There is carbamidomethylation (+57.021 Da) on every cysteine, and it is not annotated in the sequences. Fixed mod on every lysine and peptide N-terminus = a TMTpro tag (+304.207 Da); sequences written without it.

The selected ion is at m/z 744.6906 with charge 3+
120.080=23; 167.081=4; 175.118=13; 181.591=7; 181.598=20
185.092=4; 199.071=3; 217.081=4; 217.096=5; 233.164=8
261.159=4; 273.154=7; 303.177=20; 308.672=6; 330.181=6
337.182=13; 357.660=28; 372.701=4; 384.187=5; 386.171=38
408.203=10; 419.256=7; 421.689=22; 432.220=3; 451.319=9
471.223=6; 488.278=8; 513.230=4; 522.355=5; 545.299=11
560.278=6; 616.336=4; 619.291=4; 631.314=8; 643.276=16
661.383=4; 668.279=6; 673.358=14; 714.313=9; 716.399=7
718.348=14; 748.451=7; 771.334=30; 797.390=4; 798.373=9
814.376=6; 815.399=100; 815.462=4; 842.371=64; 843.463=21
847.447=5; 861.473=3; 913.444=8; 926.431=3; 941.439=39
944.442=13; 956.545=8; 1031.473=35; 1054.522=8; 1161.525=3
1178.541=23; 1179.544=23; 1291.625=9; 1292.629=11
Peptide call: NS[+79.9663]GAGAVLFSEPSAQEQR [0.99]
Modifications: phosphorylation on S2
Monoisotopic mass: 2231.0544 Da
Share of listed intensity explained: 74%
Backbone bonds with an ion: 16 of 17
Protein: NHS-like protein 1 (Nhsl1, Q8CAF4)
Species: Mus musculus
Peak labels:
120.080=23 = imm(F); 167.081=4 = internal PS-H2O; 175.118=13 = y(1); 181.591=7 = ?; 181.598=20 = ?
185.092=4 = internal PS; 199.071=3 = internal SE-H2O; 217.081=4 = internal SE; 217.096=5 = ?; 233.164=8 = internal LF-CO
261.159=4 = internal LF; 273.154=7 = ?; 303.177=20 = y(2); 308.672=6 = ?; 330.181=6 = ?
337.182=13 = ?; 357.660=28 = ?; 372.701=4 = ?; 384.187=5 = internal PSAQ; 386.171=38 = ?
408.203=10 = y(7)^2+; 419.256=7 = b(1); 421.689=22 = ?; 432.220=3 = y(3); 451.319=9 = ?
471.223=6 = ?; 488.278=8 = b(2)-H3PO4; 513.230=4 = internal PSAQE; 522.355=5 = ?; 545.299=11 = b(3)-H3PO4
560.278=6 = y(4); 616.336=4 = b(4)-H3PO4; 619.291=4 = ?; 631.314=8 = y(5); 643.276=16 = b(3)
661.383=4 = ?; 668.279=6 = ?; 673.358=14 = b(5)-H3PO4; 714.313=9 = b(4); 716.399=7 = ?
718.348=14 = y(6); 748.451=7 = ?; 771.334=30 = b(5); 797.390=4 = y(7)-H2O; 798.373=9 = y(7)-NH3
814.376=6 = a(6); 815.399=100 = y(7); 815.462=4 = ?; 842.371=64 = b(6); 843.463=21 = b(7)-H3PO4
847.447=5 = ?; 861.473=3 = ?; 913.444=8 = a(7); 926.431=3 = y(8)-H2O; 941.439=39 = b(7)
944.442=13 = y(8); 956.545=8 = b(8)-H3PO4; 1031.473=35 = y(9); 1054.522=8 = b(8); 1161.525=3 = y(10)-NH3
1178.541=23 = y(10); 1179.544=23 = y(10) M+1; 1291.625=9 = y(11); 1292.629=11 = y(11) M+1

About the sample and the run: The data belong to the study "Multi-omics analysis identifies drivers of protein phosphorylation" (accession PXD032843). Organism: Mus musculus. Proteins were proteolysed with trypsin. Dissociation method: HCD.